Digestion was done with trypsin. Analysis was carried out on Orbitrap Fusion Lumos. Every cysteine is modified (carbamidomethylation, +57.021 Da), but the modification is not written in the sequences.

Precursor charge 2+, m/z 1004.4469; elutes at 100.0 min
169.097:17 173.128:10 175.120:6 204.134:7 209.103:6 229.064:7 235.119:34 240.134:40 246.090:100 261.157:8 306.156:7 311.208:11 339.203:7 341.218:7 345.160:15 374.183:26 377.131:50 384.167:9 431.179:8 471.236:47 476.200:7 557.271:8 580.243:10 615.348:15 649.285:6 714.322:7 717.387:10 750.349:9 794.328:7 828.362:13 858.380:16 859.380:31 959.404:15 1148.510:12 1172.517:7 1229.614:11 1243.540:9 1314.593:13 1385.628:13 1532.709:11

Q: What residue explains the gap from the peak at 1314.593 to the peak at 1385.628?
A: The match is alanine (A): gap 71.035, residue mass 71.037.

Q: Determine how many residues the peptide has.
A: A total of 18 residues.

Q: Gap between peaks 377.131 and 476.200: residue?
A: That is a gap of 99.069, so it matches valine (V) (residue mass 99.068).

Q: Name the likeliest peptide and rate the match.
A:
* MNMVFAAANVMNENPHAF, 0.99

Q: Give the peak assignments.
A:
* 246.090 = b2
* 377.131 = b3
* 471.236 = y4
* 235.119 = PH internal
* 374.183 = y3
* 959.404 = y8
* 345.160 = NMV internal
* 1314.593 = y12
* 1385.628 = y13
* 828.362 = y7
* 1532.709 = y14
* 1172.517 = y10
* 714.322 = y6
* 476.200 = b4
* 229.064 = b2-NH3
* 306.156 = PHA internal
* 209.103 = HA internal
* 649.285 = y12-NH3²⁺